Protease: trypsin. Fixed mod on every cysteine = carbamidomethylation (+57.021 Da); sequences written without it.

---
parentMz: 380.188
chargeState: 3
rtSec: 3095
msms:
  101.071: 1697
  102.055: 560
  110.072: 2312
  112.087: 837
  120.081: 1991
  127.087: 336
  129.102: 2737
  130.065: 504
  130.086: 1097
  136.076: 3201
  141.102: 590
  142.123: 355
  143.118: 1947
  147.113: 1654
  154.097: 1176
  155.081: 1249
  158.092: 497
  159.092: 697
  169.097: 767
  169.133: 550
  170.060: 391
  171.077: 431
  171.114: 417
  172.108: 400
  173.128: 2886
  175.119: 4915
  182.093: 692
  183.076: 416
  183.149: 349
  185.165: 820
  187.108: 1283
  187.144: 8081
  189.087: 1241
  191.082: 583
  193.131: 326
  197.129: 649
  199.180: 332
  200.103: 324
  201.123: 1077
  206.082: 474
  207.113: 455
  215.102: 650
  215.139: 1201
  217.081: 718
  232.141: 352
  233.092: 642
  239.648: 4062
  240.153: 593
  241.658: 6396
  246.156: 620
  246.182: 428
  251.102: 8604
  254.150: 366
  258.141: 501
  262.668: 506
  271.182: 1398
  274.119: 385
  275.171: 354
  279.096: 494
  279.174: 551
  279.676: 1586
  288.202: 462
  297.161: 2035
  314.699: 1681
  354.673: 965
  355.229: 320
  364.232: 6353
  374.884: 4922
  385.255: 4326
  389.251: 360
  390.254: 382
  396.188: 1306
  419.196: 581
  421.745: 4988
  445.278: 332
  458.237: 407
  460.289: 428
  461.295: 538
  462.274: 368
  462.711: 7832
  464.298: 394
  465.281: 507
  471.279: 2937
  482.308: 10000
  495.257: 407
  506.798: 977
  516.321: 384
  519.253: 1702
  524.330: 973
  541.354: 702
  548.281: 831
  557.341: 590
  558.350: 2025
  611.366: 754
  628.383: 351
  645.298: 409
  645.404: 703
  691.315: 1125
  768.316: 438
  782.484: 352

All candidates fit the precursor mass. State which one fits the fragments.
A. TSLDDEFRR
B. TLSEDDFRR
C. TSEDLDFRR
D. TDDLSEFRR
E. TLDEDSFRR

Result: B, TLSEDDFRR.

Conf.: 0.99
Assigned peaks:
mz,ion
175.12,y1
239.65,y3²⁺
297.16,y4²⁺
354.67,y5²⁺
419.20,y6²⁺
462.71,y7²⁺
519.25,y8²⁺
215.14,b2
158.09,y1-NH3
691.32,y5-NH3
197.13,b2-H2O
187.14,a2
102.06,immonium E
112.09,immonium R-NH3
120.08,immonium F